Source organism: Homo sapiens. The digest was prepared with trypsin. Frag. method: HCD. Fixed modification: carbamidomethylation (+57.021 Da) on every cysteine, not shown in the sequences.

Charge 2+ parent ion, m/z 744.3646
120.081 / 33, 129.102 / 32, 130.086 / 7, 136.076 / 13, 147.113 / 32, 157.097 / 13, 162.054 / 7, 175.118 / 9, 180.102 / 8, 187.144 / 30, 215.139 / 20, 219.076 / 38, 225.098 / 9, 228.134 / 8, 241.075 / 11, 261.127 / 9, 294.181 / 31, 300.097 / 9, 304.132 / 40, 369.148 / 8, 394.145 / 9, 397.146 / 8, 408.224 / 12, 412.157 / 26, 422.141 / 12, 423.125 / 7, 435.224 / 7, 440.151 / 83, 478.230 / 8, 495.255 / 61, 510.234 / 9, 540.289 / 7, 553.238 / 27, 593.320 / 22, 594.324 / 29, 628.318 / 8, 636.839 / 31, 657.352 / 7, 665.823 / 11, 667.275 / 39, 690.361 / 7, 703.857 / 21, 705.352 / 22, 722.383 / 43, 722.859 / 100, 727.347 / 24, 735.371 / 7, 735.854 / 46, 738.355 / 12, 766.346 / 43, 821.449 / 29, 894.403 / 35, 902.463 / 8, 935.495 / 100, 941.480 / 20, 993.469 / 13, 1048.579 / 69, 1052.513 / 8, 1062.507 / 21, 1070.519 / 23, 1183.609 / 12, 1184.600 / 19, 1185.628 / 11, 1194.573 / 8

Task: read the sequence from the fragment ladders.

The precursor ion (m/z 744.3646, charge 2+) has a neutral mass of 1486.715 Da.

We read the y series from the C-terminus, starting from water plus a proton (19.018):
y1 147.113: +128.095 = K
y2 294.181: +147.068 = F
y3 408.224: +114.043 = N
y4 495.255: +87.031 = S
y5 594.324: +99.069 = V
y6 722.383: +128.059 = Q
y7 821.449: +99.066 = V
y8 935.495: +114.046 = N
y9 1048.579: +113.084 = L/I
y10 1185.628: +137.049 = H
The last y ion falls 302.09 short of MH+, which corresponds to residues not identified by this step

b ions in order from the N-terminus, measured from a proton (1.007):
b(n) 440.151: +439.144 = residues not identified by this step
b(n) 553.238: +113.087 = L/I
b(n) 667.275: +114.037 = N
b(n) 766.346: +99.071 = V
b(n) 894.403: +128.057 = Q
b(n) 993.469: +99.066 = V

Putting the steps together: [302.09]HLNVQVSNFK. This is not a full sequence. L = Leu or Ile.

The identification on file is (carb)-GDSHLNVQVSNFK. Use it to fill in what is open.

(carb)-GDS weighs 302.086, for the gap of 302.09.
Whole peptide: calculated 1486.716 Da, measured 1486.715.

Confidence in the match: 0.99
What each peak is: 120.081 is Imm-F; 129.102 is y(1)-H2O; 130.086 is y(1)-NH3; 147.113 is y(1); 225.098 is internal SH; 228.134 is internal LN; 294.181 is y(2); 408.224 is y(3); 412.157 is a(4); 422.141 is b(4)-H2O; 440.151 is b(4); 478.230 is y(4)-NH3; 495.255 is y(4); 553.238 is b(5); 593.320 is y(10) 2+; 594.324 is y(5); 628.318 is y(11)-NH3 2+; 636.839 is y(11) 2+; 667.275 is b(6); 705.352 is y(6)-NH3; 722.383 is y(6); 735.854 is parent-NH3 2+; 738.355 is a(7); 766.346 is b(7); 821.449 is y(7); 894.403 is b(8); 935.495 is y(8); 993.469 is b(9); 1048.579 is y(9); 1062.507 is b(10)-H2O; 1185.628 is y(10)